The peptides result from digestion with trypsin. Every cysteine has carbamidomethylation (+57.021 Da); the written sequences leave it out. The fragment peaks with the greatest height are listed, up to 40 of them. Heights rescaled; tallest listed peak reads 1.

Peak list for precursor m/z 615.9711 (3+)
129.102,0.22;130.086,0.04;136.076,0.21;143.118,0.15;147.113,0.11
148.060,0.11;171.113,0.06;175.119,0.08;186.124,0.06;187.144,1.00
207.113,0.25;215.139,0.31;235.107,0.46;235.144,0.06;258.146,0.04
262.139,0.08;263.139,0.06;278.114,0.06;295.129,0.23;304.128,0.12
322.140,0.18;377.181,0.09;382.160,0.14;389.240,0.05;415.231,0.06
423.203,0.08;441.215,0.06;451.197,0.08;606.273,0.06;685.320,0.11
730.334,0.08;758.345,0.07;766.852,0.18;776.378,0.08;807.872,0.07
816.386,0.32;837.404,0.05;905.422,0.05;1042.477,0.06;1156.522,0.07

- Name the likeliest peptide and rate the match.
  TIVYNVNHEGLTNEDK
How sure: almost certain, 99%

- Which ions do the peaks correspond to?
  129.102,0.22 y1-H2O;130.086,0.04 y1-NH3;136.076,0.21 imm(Y);143.118,0.15 int GL-CO;147.113,0.11 y1
148.060,0.11 unknown;171.113,0.06 int GL;175.119,0.08 unknown;186.124,0.06 unknown;187.144,1.00 a2
207.113,0.25 unknown;215.139,0.31 b2;235.107,0.46 unknown;235.144,0.06 int VY-CO;258.146,0.04 unknown
262.139,0.08 y2;263.139,0.06 int VY;278.114,0.06 int YN;295.129,0.23 y5-NH3²⁺;304.128,0.12 unknown
322.140,0.18 unknown;377.181,0.09 int VYN;382.160,0.14 unknown;389.240,0.05 unknown;415.231,0.06 unknown
423.203,0.08 unknown;441.215,0.06 unknown;451.197,0.08 unknown;606.273,0.06 y5;685.320,0.11 y12²⁺
730.334,0.08 unknown;758.345,0.07 y13-NH3²⁺;766.852,0.18 y13²⁺;776.378,0.08 y7;807.872,0.07 y14-NH3²⁺
816.386,0.32 y14²⁺;837.404,0.05 unknown;905.422,0.05 y8;1042.477,0.06 y9;1156.522,0.07 y10

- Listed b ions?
  b2.